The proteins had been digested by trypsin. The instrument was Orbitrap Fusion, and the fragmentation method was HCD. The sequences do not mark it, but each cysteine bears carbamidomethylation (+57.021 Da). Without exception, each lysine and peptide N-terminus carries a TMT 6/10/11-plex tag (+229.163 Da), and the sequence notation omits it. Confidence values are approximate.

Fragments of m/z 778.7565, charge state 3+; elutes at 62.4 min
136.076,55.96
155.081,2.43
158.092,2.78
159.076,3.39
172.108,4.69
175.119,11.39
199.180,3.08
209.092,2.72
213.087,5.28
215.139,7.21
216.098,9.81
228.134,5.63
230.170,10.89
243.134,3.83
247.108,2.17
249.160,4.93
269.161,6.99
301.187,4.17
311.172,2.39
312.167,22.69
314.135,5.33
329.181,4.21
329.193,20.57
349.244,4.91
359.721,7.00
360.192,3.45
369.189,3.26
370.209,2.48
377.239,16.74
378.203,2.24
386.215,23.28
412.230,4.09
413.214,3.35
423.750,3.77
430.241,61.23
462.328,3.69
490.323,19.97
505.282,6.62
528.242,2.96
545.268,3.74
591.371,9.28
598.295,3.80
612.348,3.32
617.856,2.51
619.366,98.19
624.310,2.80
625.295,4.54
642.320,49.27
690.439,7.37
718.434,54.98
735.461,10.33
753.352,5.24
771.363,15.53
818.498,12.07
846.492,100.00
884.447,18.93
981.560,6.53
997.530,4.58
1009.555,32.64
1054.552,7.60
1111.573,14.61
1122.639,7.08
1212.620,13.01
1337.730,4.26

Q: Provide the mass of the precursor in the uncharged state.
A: The expression (m/z − 1.00728) × 3 evaluates to 2333.248 Da.

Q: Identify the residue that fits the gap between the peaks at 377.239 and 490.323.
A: The residue mass of leucine or isoleucine (L/I) is 113.084, which matches the gap of 113.084.

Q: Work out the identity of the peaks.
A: 175.119: y1; 329.193: y3; 430.241: y4; 545.268: y5; 642.320: y6; 771.363: y7; 884.447: y8; 997.530: y9; 1054.552: y10; 1111.573: y11; 1212.620: y12; 377.239: b1; 490.323: b2; 619.366: b3; 718.434: b4; 846.492: b5; 1009.555: b6; 1122.639: b7; 1337.730: b10; 158.092: y1-NH3; 312.167: y3-NH3; 412.230: y4-H2O; 413.214: y4-NH3; 528.242: y5-NH3; 624.310: y6-H2O; 625.295: y6-NH3; 753.352: y7-H2O; 349.244: a1; 462.328: a2; 591.371: a3; 690.439: a4; 818.498: a5; 981.560: a6; 155.081: internal PG; 159.076: internal TG; 213.087: internal PD; 215.139: internal LT; 216.098: internal TGG; 228.134: internal VQ; 243.134: internal LE; 314.135: internal PDT; 329.181: internal LTGG; 360.192: internal YLT-H2O; 378.203: internal YLT; 136.076: imm(Y); 230.170: whole tag

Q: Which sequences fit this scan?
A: FLEVQYLTGGLIEPDTPGR
Chance of being right: 99%
Lower-ranked matches: none close

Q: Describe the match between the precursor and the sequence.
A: Calculated m/z 778.7563 implies an error of +0.3 ppm.

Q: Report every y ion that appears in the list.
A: y1, y3, y4, y5, y6, y7, y8, y9, y10, y11 and y12.